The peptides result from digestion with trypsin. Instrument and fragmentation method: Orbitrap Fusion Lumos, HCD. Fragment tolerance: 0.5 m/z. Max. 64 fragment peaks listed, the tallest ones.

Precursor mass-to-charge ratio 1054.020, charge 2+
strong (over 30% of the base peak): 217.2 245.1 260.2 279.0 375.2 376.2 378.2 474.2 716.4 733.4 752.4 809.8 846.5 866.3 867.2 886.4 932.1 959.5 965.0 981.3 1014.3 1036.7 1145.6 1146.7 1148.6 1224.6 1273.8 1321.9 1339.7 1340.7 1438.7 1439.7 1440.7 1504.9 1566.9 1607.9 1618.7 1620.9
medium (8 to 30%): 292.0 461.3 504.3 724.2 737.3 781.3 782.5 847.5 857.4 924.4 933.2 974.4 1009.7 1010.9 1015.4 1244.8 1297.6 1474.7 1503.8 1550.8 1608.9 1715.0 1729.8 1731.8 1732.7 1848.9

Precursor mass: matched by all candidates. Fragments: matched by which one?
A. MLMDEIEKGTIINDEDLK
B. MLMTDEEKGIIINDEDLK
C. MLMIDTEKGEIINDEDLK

C (MLMIDTEKGEIINDEDLK).

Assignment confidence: firm
Peak assignments: y_10 = 1145.6, b_2 = 245.1, a_2 = 217.2, y_16(2+) = 932.1, b_3 = 376.2, y_10 M+1 = 1146.7, y_6 = 733.4, b_17(2+) = 981.3, y_13(2+) = 752.4, y_14(2+) = 809.8, y_2 = 260.2, y_7 = 846.5, y_11 = 1273.8, y_14 = 1618.7, y_3 = 375.2, y_13 M+1 = 1504.9, b_10 = 1148.6, y_8 = 959.5, b_16(2+) = 924.4, y_13 = 1503.8, y_4 = 504.3, b_15-18 or y_15-17 = 1715.0, y_15-18(2+) = 857.4, y_7 M+1 = 847.5, y_15 = 1731.8, a_4 = 461.3